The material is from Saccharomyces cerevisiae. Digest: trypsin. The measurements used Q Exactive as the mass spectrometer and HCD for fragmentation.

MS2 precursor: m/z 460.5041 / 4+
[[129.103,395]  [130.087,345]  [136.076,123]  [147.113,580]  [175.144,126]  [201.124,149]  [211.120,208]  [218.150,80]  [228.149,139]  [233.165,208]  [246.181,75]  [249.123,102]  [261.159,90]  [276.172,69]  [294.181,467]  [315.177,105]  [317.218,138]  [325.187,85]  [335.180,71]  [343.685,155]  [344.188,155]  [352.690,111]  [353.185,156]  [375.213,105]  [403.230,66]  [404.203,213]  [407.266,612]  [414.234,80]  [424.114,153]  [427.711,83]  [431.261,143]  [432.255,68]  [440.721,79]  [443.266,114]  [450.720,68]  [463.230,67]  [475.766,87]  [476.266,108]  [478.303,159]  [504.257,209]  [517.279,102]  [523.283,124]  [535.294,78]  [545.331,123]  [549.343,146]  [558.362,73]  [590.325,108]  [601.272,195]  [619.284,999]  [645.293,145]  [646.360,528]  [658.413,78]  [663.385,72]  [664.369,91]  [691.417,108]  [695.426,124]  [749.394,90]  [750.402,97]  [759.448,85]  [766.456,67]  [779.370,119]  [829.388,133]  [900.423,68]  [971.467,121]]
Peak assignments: 147.113 [y1], 129.103 [y1-18], 130.087 [y1-17], 201.124 [y2-17], 523.283 [y13^3], 695.426 [y6], 218.150 [y2], 535.294 [y9^2], 558.362 [y5], 766.456 [y7]
Assignment: ASLHTFLTW[+15.9949]AHLNLAK
Conf.: 0.40